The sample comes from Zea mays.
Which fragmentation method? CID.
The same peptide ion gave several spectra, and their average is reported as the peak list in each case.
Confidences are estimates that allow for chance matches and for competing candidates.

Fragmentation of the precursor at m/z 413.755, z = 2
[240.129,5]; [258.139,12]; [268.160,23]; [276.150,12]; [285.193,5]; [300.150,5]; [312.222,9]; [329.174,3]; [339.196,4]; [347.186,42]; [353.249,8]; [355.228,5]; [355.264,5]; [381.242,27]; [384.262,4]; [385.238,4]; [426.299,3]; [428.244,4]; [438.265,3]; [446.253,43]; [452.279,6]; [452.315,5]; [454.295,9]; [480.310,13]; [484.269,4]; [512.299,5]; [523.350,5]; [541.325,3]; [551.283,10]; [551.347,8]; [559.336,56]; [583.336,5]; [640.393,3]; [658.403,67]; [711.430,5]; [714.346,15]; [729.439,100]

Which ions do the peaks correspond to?
276.15 y2 +EK, 347.19 y3 +A, 446.25 y4 +V, 559.34 y5 +L, 658.40 y6 +V, 729.44 y7 +A, 268.16 b3 +PAV, 381.24 b4 +L, 480.31 b5 +V, 551.35 b6 +A, 258.14 y2-H2O, 329.17 y3-H2O, 428.24 y4-H2O, 541.33 y5-H2O, 640.39 y6-H2O, 711.43 y7-H2O, 353.25 a4, 452.32 a5, 523.35 a6, 300.15 int. VAE, 312.22 int. VLV

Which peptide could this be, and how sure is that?
- PAVLVAEK (99%)

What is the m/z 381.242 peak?
The ion b4 accounts for m/z 381.242: the first 4 residues (PAVL), charge 1+.

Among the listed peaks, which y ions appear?
y2, y3, y4, y5, y6 and y7.

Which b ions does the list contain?
b3, b4, b5 and b6.